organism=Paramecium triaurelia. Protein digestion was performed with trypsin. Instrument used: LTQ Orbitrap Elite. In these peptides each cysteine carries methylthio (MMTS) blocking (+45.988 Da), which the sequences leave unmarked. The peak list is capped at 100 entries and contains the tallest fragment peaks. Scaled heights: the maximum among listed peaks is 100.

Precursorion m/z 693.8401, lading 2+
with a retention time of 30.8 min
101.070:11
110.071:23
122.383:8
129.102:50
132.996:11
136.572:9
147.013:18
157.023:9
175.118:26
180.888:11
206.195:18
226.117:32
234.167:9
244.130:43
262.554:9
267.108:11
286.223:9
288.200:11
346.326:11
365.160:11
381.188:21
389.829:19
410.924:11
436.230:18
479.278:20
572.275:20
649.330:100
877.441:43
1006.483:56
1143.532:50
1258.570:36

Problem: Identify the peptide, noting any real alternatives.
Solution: KN(deam)HEEEM(ox)LALR
Probability: 0.99

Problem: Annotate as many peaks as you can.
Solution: 110.071 (immonium H); 175.118 (y1); 226.117 (b2-H2O); 244.130 (b2); 267.108 (int(HE)); 288.200 (y2); 381.188 (b3); 572.275 (y9++); 877.441 (y7); 1006.483 (y8); 1143.532 (y9); 1258.570 (y10)

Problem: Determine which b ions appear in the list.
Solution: b2 and b3.

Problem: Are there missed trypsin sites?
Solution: The count is 1, after K1.